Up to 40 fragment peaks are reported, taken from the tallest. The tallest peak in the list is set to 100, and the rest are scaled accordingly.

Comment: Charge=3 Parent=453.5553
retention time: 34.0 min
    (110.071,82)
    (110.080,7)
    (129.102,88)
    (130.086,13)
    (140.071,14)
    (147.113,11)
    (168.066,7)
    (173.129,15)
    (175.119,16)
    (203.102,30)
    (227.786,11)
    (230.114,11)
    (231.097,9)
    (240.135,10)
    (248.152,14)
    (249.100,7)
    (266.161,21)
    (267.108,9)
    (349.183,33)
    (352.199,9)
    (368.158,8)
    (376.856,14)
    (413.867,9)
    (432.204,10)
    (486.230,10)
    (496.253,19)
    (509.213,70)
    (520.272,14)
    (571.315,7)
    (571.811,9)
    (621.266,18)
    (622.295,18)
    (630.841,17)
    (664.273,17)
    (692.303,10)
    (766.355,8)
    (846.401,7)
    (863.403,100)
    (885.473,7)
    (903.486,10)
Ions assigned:
  863.403 y8
  110.071 imm. H
  509.213 y4
  349.183 y3
  203.102 a2
  266.161 internal HK
  496.253 b4
  622.295 y5
  175.119 y1
  376.856 y10 3+
  692.303 y6-NH3
  432.204 y8 2+
  231.097 b2
  267.108 internal EH
  368.158 b3
  766.355 y7
  249.100 internal EH-H2O
ID: TEHKPGSLC(+57.02)SSR, firm
Modified residues: carbamidomethylation on C9
Theoretical neutral mass: 1357.6408 Da
Precursor error: +2.4 ppm
Backbone bonds with an ion: 8 of 11
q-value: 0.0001
Protein: Vasculin-like protein 1 (Gpbp1l1, Q6NZP2)
Location: 254-265
Organism: Mus musculus
Measured neutral mass: 1357.644 Da

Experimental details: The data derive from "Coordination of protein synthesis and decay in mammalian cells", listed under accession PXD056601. The specimen is from Mus musculus. The digestion used trypsin. Note that the data were acquired on Orbitrap Exploris 480 with HCD fragmentation.